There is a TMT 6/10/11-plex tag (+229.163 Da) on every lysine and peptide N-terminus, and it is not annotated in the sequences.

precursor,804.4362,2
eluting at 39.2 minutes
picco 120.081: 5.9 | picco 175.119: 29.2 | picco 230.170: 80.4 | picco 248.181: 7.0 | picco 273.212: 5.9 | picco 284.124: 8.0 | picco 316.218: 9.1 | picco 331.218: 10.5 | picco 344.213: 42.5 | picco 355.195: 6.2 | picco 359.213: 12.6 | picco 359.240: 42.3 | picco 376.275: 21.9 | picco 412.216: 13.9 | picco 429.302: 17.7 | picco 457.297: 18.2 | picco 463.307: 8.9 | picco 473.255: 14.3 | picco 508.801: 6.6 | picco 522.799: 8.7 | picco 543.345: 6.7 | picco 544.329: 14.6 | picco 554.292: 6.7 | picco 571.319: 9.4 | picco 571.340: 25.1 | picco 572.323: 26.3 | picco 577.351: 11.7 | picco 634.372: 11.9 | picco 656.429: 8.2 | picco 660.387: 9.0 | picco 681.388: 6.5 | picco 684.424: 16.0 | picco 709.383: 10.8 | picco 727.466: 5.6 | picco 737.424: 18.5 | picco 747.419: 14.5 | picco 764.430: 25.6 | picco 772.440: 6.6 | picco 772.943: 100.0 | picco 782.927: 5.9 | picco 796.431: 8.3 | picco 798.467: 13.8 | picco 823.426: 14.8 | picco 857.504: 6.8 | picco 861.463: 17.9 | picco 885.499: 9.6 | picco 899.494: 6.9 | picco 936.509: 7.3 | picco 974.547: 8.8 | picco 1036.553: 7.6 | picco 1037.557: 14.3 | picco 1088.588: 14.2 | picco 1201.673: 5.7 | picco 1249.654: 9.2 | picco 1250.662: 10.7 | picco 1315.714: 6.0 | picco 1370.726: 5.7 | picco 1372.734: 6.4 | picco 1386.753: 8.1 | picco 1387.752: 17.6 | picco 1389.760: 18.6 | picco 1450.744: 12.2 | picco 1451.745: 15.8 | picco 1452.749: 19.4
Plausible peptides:
1) EGGVHNLTPDALR - 99%
Mods: only the fixed ones
Elemental formula: C66[13C]4H115N20[15N]O22
Monoisotopic mass: 1606.8630 Da
Error: -3.2 ppm
Bonds covered: 9 of 12
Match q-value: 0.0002
Order not fixed by the main ion series: P9-D10, A11-L12
Ions assigned: 175.12 (y1+), 230.17 (whole tag), 284.12 (int PDA), 331.22 (a1+), 359.21 (b1+), 359.24 (y3+), 412.22 (b6++), 473.26 (b3+), 544.33 (a4+), 554.29 (y5-NH3+), 571.32 (y5+), 572.32 (b4+), 681.39 (a5+), 709.38 (b5+), 823.43 (b6+), 899.49 (y8+), 936.51 (b7+), 1036.55 (y9+), 1037.56 (b8+)

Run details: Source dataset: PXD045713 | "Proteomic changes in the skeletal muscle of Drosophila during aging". Source organism: Drosophila melanogaster. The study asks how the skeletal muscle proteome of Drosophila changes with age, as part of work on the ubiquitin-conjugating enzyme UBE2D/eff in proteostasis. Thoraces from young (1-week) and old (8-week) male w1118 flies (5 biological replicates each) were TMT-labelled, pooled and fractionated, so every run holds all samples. Conditions of this sample: run type: fraction series; strain: w1118; material: thorax (skeletal muscle), male; mixed conditions: age 1 week and 8 weeks; fraction: 9. For digestion, trypsin was used. The mass spectrometer used was Orbitrap Fusion, with HCD as the fragmentation method.